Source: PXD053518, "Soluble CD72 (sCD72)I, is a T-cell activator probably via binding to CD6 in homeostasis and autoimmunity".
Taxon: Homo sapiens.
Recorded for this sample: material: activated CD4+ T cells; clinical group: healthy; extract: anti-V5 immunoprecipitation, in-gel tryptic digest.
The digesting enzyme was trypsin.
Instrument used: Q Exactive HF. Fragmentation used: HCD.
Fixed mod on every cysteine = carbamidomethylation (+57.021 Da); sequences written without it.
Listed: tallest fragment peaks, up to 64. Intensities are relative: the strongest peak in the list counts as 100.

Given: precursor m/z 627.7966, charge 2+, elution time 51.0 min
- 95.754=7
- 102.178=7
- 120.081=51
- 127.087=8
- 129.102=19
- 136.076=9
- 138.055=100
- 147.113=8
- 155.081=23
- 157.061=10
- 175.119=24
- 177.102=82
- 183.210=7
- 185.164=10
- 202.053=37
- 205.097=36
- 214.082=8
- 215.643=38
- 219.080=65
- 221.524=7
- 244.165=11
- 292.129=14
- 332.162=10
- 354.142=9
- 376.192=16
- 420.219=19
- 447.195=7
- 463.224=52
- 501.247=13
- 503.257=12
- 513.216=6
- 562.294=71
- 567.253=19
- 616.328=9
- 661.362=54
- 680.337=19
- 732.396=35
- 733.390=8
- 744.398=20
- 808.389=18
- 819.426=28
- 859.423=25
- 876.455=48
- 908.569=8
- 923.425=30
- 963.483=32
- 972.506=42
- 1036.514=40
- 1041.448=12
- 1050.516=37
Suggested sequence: AM[Oxidation]LDQLM[Oxidation]GTSR
Confidence in the match: 0.99
Mods: oxidation on M2 and oxidation on M7; Formula: C49H87N15O19S2; Calculated mass: 1253.5744 Da; Precursor mass error: +3.4 ppm; Bond coverage: 7 of 10; Protein: Putative RNA-binding protein Luc7-like 2 (LUC7L2, Q9Y383); Species: Homo sapiens; Measured neutral mass: 1253.579 Da; Stretches of unproven order: A1-M2, G8-S10
Explained peaks: 219.080 = b2, 972.506 = y9-64, 1036.514 = y9, 923.425 = y8, 859.423 = y8-64, 175.119 = y1, 155.081 = b2-64, 744.398 = y7-64, 680.337 = y6, 567.253 = y5, 420.219 = y4, 808.389 = y7, 503.257 = y5-64, 332.162 = b3, 447.195 = b4